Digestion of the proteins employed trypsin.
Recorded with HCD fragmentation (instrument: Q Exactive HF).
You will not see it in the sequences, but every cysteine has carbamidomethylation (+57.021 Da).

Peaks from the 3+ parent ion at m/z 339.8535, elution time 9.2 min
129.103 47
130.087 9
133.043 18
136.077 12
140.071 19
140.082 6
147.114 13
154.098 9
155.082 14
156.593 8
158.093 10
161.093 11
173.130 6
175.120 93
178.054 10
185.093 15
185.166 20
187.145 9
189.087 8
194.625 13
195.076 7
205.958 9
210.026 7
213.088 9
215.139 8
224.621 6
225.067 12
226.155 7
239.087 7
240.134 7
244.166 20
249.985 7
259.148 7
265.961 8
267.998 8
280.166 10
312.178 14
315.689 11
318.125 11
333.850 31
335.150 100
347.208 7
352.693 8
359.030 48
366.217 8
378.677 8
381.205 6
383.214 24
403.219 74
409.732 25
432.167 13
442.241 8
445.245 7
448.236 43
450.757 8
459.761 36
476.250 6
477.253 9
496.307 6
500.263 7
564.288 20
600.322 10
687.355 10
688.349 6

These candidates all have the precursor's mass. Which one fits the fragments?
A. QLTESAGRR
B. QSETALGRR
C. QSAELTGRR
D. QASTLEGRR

D; QASTLEGRR. The b and y ion matches total 3 for A, 3 for B, 4 for C and 7 for D.

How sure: 99%
Ions assigned:
175.120,y1
194.625,y3²⁺
259.148,y4²⁺
315.689,y5²⁺
366.217,y6²⁺
409.732,y7²⁺
445.245,y8²⁺
158.093,y1-NH3
500.263,y4-NH3
333.850,precursor-H2O³⁺